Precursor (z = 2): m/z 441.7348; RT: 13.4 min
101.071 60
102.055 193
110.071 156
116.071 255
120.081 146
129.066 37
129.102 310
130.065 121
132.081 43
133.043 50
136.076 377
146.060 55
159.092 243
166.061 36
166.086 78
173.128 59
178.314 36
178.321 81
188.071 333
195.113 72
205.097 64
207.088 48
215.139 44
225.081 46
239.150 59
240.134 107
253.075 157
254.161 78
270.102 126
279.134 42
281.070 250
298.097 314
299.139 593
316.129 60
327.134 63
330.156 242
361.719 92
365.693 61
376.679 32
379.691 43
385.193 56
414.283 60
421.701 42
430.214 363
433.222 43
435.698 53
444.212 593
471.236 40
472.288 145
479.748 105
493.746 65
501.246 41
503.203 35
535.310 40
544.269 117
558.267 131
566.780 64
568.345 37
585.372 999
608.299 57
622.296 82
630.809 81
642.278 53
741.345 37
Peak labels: no ion series assigned
Peptide matches: no confident match
Precursor neutral mass: 881.455 Da

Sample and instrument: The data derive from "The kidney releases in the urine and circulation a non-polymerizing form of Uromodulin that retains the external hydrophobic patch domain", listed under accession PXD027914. The sample originates from Homo sapiens. Recorded for this sample: method: Orbitrap Fusion Lumos, chymotrypsin digest, EThcD. The protease here was chymotrypsin. For these spectra the fragmentation method was HCD.